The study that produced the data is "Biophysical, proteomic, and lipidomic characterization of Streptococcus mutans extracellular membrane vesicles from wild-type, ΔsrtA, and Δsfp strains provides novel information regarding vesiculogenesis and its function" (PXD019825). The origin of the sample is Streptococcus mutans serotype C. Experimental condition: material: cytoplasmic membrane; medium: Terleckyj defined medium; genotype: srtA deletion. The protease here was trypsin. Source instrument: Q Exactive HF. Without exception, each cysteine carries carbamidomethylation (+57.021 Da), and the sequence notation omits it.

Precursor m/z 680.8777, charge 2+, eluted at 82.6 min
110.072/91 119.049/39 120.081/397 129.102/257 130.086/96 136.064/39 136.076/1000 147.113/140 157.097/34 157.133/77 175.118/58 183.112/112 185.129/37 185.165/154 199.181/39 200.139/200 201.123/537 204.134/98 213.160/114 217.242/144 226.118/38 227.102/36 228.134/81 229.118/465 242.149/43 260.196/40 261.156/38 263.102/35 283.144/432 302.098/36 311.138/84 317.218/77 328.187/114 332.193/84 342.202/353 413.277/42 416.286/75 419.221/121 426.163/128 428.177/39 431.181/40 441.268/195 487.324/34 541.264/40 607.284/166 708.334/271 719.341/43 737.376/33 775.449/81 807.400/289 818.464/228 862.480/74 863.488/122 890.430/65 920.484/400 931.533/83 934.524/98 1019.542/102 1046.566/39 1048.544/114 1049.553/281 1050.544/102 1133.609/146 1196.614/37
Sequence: IDLVIVTGMSGAGK [secure, 99%]
Modifications: none; Calculated monoisotopic mass: 1359.7432 Da; Precursor error: -1.7 ppm; Matched intensity: 41%; Backbone bonds with an ion: 10 of 13; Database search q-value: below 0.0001; From protein: Nucleotide-binding protein SMU_1306c (SMU_1306c, Q8DTM7)
Fragment matches:
110.072/91(?) 119.049/39(?) 120.081/397(?) 129.102/257(y1-H2O) 130.086/96(y1-NH3) 136.064/39(?) 136.076/1000(?) 147.113/140(y1) 157.097/34(?) 157.133/77(?) 175.118/58(?) 183.112/112(?) 185.129/37(?) 185.165/154(?) 199.181/39(?) 200.139/200(?) 201.123/537(a2) 204.134/98(y2) 213.160/114(?) 217.242/144(?) 226.118/38(?) 227.102/36(?) 228.134/81(?) 229.118/465(b2) 242.149/43(?) 260.196/40(?) 261.156/38(?) 263.102/35(?) 283.144/432(?) 302.098/36(?) 311.138/84(?) 317.218/77(?) 328.187/114(int. DLV) 332.193/84(y4) 342.202/353(b3) 413.277/42(a4) 416.286/75(?) 419.221/121(y5) 426.163/128(?) 428.177/39(?) 431.181/40(?) 441.268/195(b4) 487.324/34(?) 541.264/40(?) 607.284/166(y7) 708.334/271(y8) 719.341/43(?) 737.376/33(?) 775.449/81(?) 807.400/289(y9) 818.464/228(?) 862.480/74(?) 863.488/122(?) 890.430/65(?) 920.484/400(y10) 931.533/83(?) 934.524/98(?) 1019.542/102(y11) 1046.566/39(?) 1048.544/114(?) 1049.553/281(?) 1050.544/102(?) 1133.609/146(?) 1196.614/37(b13-H2O)
Likely co-fragmented peptide: YFDASGVMAVGLK, 2+, precursor 679.34. Ions: 260.196 -> y2, 311.138 -> b2, 317.218 -> y3, 416.286 -> y4, 426.163 -> b3, 487.324 -> y5